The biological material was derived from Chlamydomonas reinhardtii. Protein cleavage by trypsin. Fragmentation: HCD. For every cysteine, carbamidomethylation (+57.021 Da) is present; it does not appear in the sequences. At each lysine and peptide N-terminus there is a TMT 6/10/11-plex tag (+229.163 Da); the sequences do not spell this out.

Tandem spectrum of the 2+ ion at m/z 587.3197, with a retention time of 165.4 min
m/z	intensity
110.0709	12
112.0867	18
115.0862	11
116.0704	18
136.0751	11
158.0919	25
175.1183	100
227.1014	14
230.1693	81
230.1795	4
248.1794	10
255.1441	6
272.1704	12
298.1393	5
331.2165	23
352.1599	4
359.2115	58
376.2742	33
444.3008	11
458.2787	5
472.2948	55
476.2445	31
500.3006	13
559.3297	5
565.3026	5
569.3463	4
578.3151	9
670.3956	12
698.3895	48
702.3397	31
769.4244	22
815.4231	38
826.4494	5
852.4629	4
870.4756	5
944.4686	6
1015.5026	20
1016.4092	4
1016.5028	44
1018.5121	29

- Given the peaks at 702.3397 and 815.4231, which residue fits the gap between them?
  The residue mass of leucine or isoleucine (L/I) is 113.0841, which matches the gap of 113.0834.

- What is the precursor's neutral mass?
  The value is 1172.625 Da, the product of (m/z − 1.00728) and 2.

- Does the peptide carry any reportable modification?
  Yes. Mods: deamidation on Q4.

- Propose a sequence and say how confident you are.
  1) ELPQ[+0.9840]ATER: almost certain

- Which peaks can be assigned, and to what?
  - imm(R-NH3), 112.0867
- y1-NH3, 158.0919
- y1, 175.1183
- PQ[+0.9840] internal, 227.1014
- cleaved tag, 230.1693
- PQ[+0.9840]A internal, 298.1393
- a1, 331.2165
- b1, 359.2115
- a2, 444.3008
- b2, 472.2948
- y4, 476.2445
- b3, 569.3463
- precursor-H2O^2+, 578.3151
- a4, 670.3956
- b4, 698.3895
- y6, 702.3397
- b5, 769.4244
- y7, 815.4231
- b6-H2O, 852.4629
- b6, 870.4756

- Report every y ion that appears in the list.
  y1, y4, y6 and y7.

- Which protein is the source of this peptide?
  Dynein alpha chain, flagellar outer arm (ODA11, Q39610), residues 1384 to 1391; number of other genes with the same peptide: 1.

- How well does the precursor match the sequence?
  Computed m/z 587.3193, giving +0.7 ppm error.